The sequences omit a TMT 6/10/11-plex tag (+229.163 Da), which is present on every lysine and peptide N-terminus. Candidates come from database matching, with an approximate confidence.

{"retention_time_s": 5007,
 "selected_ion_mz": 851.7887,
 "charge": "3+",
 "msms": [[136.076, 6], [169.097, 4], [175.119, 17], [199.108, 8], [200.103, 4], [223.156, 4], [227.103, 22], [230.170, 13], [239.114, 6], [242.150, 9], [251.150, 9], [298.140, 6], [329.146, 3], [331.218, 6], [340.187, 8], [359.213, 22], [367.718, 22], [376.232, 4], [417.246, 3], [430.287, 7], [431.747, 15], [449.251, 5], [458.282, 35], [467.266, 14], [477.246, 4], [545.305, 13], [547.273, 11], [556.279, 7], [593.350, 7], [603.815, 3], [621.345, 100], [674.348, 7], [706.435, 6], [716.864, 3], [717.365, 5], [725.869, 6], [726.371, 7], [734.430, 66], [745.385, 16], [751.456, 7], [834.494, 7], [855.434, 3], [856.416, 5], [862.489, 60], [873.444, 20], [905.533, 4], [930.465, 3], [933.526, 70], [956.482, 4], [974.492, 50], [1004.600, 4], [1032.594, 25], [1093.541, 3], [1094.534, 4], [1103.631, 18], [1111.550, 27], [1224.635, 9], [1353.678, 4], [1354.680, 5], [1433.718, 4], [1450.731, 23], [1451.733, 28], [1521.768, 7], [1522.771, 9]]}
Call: EVYLQAVAPELHTQAEQLER
Posterior probability: 99%
Mods: only the fixed ones
Share of listed intensity explained: 92%
Cleavages seen: 18 of 19
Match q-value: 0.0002
Order taken from the database: L18-E19
Interpreted peaks:
ion	m/z
b3+	621.345
b6+	933.526
b4+	734.430
b5+	862.489
y8+	974.492
b2+	458.282
y12+ M+1	1451.733
y9+	1111.550
b7+	1032.594
y12+	1450.731
internal PE	227.103
b1+	359.213
y7+	873.444
b8+	1103.631
y1+	175.119
y6+	745.385
y4+	545.305
intact tag	230.170
y9-H2O++	547.273
internal LQ	242.150
internal LH	251.150
y13+ M+1	1522.771
y10+	1224.635
internal PEL	340.187
internal PE-CO	199.108
y9++	556.279
a5+	834.494
y5+	674.348
y13+	1521.768
a3+	593.350
a2+	430.287
y12++ M+1	726.371
internal APE	298.140
a1+	331.218
a4+	706.435
y12++	725.869
imm Y	136.076
internal HT	239.114
y7-NH3+	856.416
y12-H2O++ M+1	717.365
y11+ M+1	1354.680
y11+	1353.678
internal LH-CO	223.156
internal PELH	477.246
y8-H2O+	956.482
y9-NH3+	1094.534
a6+	905.533
internal QA	200.103
internal AP	169.097
a7+	1004.600
y3+	417.246
y12-H2O++	716.864
y9-H2O+	1093.541
y10-H2O++	603.815
y7-H2O+	855.434
internal QAE	329.146

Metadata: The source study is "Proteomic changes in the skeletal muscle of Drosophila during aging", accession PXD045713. Organism(s): Drosophila melanogaster. Thoraces (50 per sample) homogenised in 8 M urea, LysC/trypsin digestion, TMT 10-plex labelling, pooled, basic pH reverse-phase fractionation, acidic pH C18 nanoLC-MS/MS on Orbitrap Fusion, data-dependent HCD. The sample: run type: fraction series; strain: w1118; material: thorax (skeletal muscle), male; mixed conditions: age 1 week and 8 weeks; fraction: 14. Digestion enzyme: trypsin. Mass spectrometer Orbitrap Fusion, fragmentation HCD.